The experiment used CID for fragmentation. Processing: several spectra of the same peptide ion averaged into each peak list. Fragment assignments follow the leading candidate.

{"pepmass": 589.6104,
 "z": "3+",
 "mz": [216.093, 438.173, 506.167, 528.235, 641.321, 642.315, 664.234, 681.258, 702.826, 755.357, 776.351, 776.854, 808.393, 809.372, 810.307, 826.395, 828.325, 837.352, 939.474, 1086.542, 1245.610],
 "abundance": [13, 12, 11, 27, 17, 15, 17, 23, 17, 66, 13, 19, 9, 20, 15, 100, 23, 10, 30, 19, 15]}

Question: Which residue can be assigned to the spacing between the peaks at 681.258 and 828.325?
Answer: The spacing of 147.067 matches phenylalanine (F), whose residue mass is 147.068.

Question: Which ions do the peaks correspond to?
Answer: 826.395 = y7 | 755.357 = y6 | 939.474 = y8 | 528.235 = y4 | 681.258 = b6 | 828.325 = b7 | 809.372 = y7-17 | 1086.542 = y9 | 776.854 = y13^2+i | 641.321 = y5 | 664.234 = b6-17 | 702.826 = y12^2 | 810.307 = b7-18 | 216.093 = b2 | 776.351 = y13^2 | 506.167 = b4-17 | 808.393 = y7-18

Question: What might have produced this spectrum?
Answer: SQFC(+57.02)SAFLANIDEHK
Reliability: very strong

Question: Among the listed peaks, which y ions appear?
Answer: y4, y5, y6, y7, y8, y9, y12 and y13.

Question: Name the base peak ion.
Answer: Peak m/z 826.395 -> y7: the last 7 residues (ANIDEHK), charge 1+.